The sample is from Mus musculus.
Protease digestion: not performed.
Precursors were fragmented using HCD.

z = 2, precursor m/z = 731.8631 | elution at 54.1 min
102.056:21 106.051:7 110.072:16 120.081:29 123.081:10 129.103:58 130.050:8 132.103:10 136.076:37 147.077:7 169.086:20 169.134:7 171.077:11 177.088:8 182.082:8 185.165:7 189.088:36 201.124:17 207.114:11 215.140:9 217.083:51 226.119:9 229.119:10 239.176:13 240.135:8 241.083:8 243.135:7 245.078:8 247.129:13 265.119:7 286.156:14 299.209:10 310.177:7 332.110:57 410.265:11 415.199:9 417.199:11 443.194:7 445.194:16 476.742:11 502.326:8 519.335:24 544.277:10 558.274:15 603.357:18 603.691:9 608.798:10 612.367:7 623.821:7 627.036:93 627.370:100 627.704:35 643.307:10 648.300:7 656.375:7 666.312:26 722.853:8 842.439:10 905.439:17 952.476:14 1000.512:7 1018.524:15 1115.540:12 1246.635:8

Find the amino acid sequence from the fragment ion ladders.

The 2+ precursor ion, m/z 731.8631, has neutral mass 1461.712 Da.

y series, reading in from the C-terminus, initial value water plus a proton (19.018):
y1 132.103: +113.085 = L/I
y2 247.129: +115.026 = D
y(n) 648.300: +401.171 = residues left unassigned
y(n) 905.439: +257.139 = a gap, perhaps E + K, or R + T
y(n) 1018.524: +113.085 = L/I
y(n) 1246.635: +228.111 = a gap, perhaps D + L/I, or E + V, or M + P
Difference between MH+ and the last y ion: 216.08 = a gap, perhaps C + L/I, or D + T, or E + S

b series | from N-terminus | start H+ (1.007):
b2 217.083: +216.076 = a gap, perhaps C + L/I, or D + T, or E + S
b3 332.110: +115.027 = D
b4 445.194: +113.084 = L/I
b5 558.274: +113.080 = L/I
b(n) 952.476: +394.202 = residues left unassigned
b(n) 1115.540: +163.064 = Y
From the final b ion to the whole peptide (MH+ minus water): 329.17 = residues left unassigned

The complement of y 648.300 lies 137.05 from b 952.476: H
The complement of y 247.129 lies 101.06 from b 1115.540: T

Sequence with mass gaps: {216.076}DLL{257.139}HYTDL. Read L as L or I.

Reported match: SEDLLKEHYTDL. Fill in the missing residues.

216.076: SE, 216.075 by calculation
257.139: KE, 257.138 by calculation
Whole peptide: calculated 1461.699 Da, measured 1461.712.

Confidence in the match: high
Matched peaks: immonium E (102.06), immonium H (110.07), y1+ (132.10), immonium Y (136.08), a2+ (189.09), b2+ (217.08), y2-H2O+ (229.12), y2+ (247.13), b3+ (332.11), a4+ (417.20), b4+ (445.19), b8++ (476.74), b5+ (558.27), b10++ (608.80), y10++ (623.82), y5+ (648.30), b11++ (666.31), precursor-H2O++ (722.85), y7+ (905.44), b8+ (952.48), y8-H2O+ (1000.51), y8+ (1018.52), b9+ (1115.54), y10+ (1246.64)